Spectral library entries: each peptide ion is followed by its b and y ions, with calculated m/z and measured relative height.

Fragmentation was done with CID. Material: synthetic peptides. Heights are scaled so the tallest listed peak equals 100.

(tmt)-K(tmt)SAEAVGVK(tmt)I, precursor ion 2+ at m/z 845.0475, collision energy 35
[473.292,4%] (b5^2)
[489.360,35%] (y2)
[522.826,3%] (b6^2)
[551.337,9%] (b7^2)
[587.428,36%] (b1)
[588.428,15%] (y3)
[600.871,6%] (b8^2)
[645.450,52%] (y4)
[674.460,10%] (b2)
[744.518,19%] (y5)
[745.497,19%] (b3)
[779.500,100%] (b9^2)
[815.555,36%] (y6)
[874.540,42%] (b4)
[944.598,13%] (y7)
[945.577,37%] (b5)
[1015.635,13%] (y8)
[1044.645,44%] (b6)
[1101.667,24%] (b7)
[1102.667,49%] (y9)
[1200.735,38%] (b8)

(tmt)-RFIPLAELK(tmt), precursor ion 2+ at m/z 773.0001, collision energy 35
[345.223,8%] (y4^2)
[376.276,48%] (y1)
[386.271,21%] (b1)
[428.784,16%] (b5^2)
[450.292,2%] (y6^2)
[464.303,1%] (b6^2)
[489.360,52%] (y2)
[528.824,10%] (b7^2)
[533.340,12%] (b2)
[585.366,16%] (b8^2)
[618.402,34%] (y3)
[646.424,27%] (b3)
[689.440,16%] (y4)
[743.477,14%] (b4)
[802.524,4%] (y5)
[856.561,6%] (b5)
[899.576,100%] (y6)
[927.598,14%] (b6)
[1012.660,19%] (y7)
[1056.640,53%] (b7)
[1159.729,44%] (y8)
[1169.724,18%] (b8)

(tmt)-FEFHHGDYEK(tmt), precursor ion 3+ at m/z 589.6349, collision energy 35
[376.276,19%] (y1)
[377.239,6%] (b1)
[395.708,3%] (b4^2)
[464.237,28%] (b5^2)
[489.248,100%] (y6^2)
[492.748,21%] (b6^2)
[505.318,20%] (y2)
[506.281,29%] (b2)
[550.262,44%] (b7^2)
[557.778,3%] (y7^2)
[631.793,35%] (b8^2)
[653.350,16%] (b3)
[668.382,42%] (y3)
[696.315,14%] (b9^2)
[783.409,22%] (y4)
[790.409,94%] (b4)
[840.430,74%] (y5)
[977.489,5%] (y6)

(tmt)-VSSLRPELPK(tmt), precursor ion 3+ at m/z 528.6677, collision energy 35
[188.642,2%] (y1^2)
[237.168,8%] (y2^2)
[329.239,11%] (b1)
[376.276,21%] (y1)
[386.748,97%] (b5^2)
[406.758,9%] (y5^2)
[416.271,5%] (b2)
[435.274,5%] (b6^2)
[473.328,100%] (y2)
[499.795,92%] (b7^2)
[503.303,14%] (b3)
[541.350,5%] (y7^2)
[556.337,17%] (b8^2)
[584.866,9%] (y8^2)
[586.413,33%] (y3)
[604.864,6%] (b9^2)
[616.387,17%] (b4)
[628.382,62%] (y9^2)
[715.455,85%] (y4)
[772.488,3%] (b5)
[812.508,48%] (y5)
[998.583,3%] (b7)
[1111.667,2%] (b8)

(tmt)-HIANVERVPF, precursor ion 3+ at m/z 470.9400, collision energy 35
[166.086,2%] (y1)
[184.118,1%] (b1^2)
[240.660,25%] (b2^2)
[263.139,50%] (y2)
[276.179,50%] (b3^2)
[324.179,2%] (y5^2)
[333.200,100%] (b4^2)
[362.207,4%] (y3)
[367.229,70%] (b1)
[373.713,17%] (y6^2)
[382.734,41%] (b5^2)
[430.735,19%] (y7^2)
[447.256,12%] (b6^2)
[480.313,29%] (b2)
[518.309,18%] (y4)
[522.795,5%] (y9^2)
[525.306,16%] (b7^2)
[551.350,43%] (b3)
[574.841,100%] (b8^2)
[623.367,4%] (b9^2)
[647.351,92%] (y5)
[665.393,15%] (b4)
[746.420,27%] (y6)
[860.462,46%] (y7)
[931.500,3%] (y8)

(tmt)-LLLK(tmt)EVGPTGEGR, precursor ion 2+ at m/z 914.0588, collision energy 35
[343.254,36%] (b1)
[361.183,3%] (y3)
[418.204,6%] (y4)
[456.338,35%] (b2)
[519.252,4%] (y5)
[569.422,23%] (b3)
[577.899,5%] (b6^2)
[606.410,9%] (b7^2)
[616.305,42%] (y6)
[629.851,10%] (y10^2)
[654.936,5%] (b8^2)
[673.326,86%] (y7)
[686.393,21%] (y11^2)
[705.460,9%] (b9^2)
[733.971,4%] (b10^2)
[742.935,38%] (y12^2)
[772.395,90%] (y8)
[798.492,24%] (b11^2)
[827.003,21%] (b12^2)
[901.437,25%] (y9)
[926.680,39%] (b4)
[1055.723,100%] (b5)
[1154.791,71%] (b6)
[1211.813,49%] (b7)
[1258.695,49%] (y10)
[1308.865,2%] (b8)
[1371.779,46%] (y11)
[1409.913,13%] (b9)
[1466.935,4%] (b10)
[1484.863,59%] (y12)
[1595.977,53%] (b11)
[1652.999,18%] (b12)

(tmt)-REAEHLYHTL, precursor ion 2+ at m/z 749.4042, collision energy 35
[233.150,1%] (y2)
[370.208,16%] (y3)
[386.271,8%] (b1)
[426.730,10%] (b5^2)
[483.272,23%] (b6^2)
[492.251,1%] (y8^2)
[515.314,27%] (b2)
[533.272,10%] (y4)
[556.772,2%] (y9^2)
[564.804,44%] (b7^2)
[586.351,7%] (b3)
[633.333,100%] (b8^2)
[646.356,6%] (y5)
[683.857,47%] (b9^2)
[715.394,41%] (b4)
[783.415,20%] (y6)
[852.453,26%] (b5)
[912.457,2%] (y7)
[965.537,59%] (b6)
[983.495,6%] (y8)
[1112.537,6%] (y9)
[1128.600,92%] (b7)
[1265.659,2%] (b8)

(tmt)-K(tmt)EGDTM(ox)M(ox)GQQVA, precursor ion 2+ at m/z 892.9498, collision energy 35
[587.428,15%] (b1)
[670.833,5%] (b8^2)
[716.471,20%] (b2)
[734.862,45%] (b9^2)
[773.492,5%] (b3)
[798.892,65%] (b10^2)
[848.426,100%] (b11^2)

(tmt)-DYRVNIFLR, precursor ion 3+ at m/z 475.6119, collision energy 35
[175.119,2%] (y1)
[332.684,2%] (b3^2)
[345.197,35%] (b1)
[435.271,4%] (y3)
[439.240,1%] (b5^2)
[459.288,2%] (y7^2)
[495.782,3%] (b6^2)
[508.260,1%] (b2)
[540.819,100%] (y8^2)
[548.355,2%] (y4)
[569.316,10%] (b7^2)
[625.858,9%] (b8^2)
[662.398,2%] (y5)
[761.467,2%] (y6)

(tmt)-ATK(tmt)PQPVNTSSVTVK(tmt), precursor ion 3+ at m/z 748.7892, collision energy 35
[301.207,10%] (b1)
[376.276,50%] (y1)
[380.260,21%] (b3^2)
[402.255,10%] (b2)
[428.786,3%] (b4^2)
[475.344,32%] (y2)
[492.816,100%] (b5^2)
[532.811,4%] (y8^2)
[541.342,15%] (b6^2)
[576.392,89%] (y3)
[582.345,3%] (y9^2)
[590.876,79%] (b7^2)
[630.872,18%] (y10^2)
[647.898,92%] (b8^2)
[675.460,47%] (y4)
[694.901,22%] (y11^2)
[698.422,51%] (b9^2)
[741.938,65%] (b10^2)
[743.427,6%] (y12^2)
[759.513,24%] (b3)
[762.492,68%] (y5)
[785.454,58%] (b11^2)
[834.988,54%] (b12^2)
[849.524,49%] (y6)
[856.566,1%] (b4)
[885.512,33%] (b13^2)
[922.056,10%] (y13^2)
[935.046,18%] (b14^2)
[950.572,40%] (y7)
[972.580,18%] (y14^2)
[984.624,40%] (b5)
[1064.615,57%] (y8)
[1163.683,4%] (y9)
[1180.745,11%] (b7)
[1260.736,32%] (y10)
[1294.788,4%] (b8)
[1485.847,12%] (y12)
[1668.969,3%] (b12)

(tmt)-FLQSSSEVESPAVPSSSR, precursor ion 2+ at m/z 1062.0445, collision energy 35
[349.183,9%] (y3)
[377.239,17%] (b1)
[436.215,3%] (y4)
[444.233,2%] (y9^2)
[490.323,19%] (b2)
[533.268,100%] (y5)
[558.288,1%] (y11^2)
[618.381,16%] (b3)
[632.336,8%] (y6)
[666.326,1%] (y13^2)
[703.373,4%] (y7)
[705.413,11%] (b4)
[792.445,13%] (b5)
[800.426,59%] (y8)
[873.929,3%] (y17^2)
[879.477,14%] (b6)
[887.458,78%] (y9)
[1008.520,61%] (b7)
[1016.501,28%] (y10)
[1107.588,34%] (b8)
[1115.569,24%] (y11)
[1236.631,63%] (b9)
[1244.612,10%] (y12)
[1323.663,53%] (b10)
[1331.644,17%] (y13)
[1418.676,13%] (y14)
[1420.716,2%] (b11)
[1491.753,22%] (b12)
[1505.708,31%] (y15)
[1590.821,87%] (b13)
[1633.766,12%] (y16)
[1746.850,19%] (y17)
[1948.970,6%] (b17)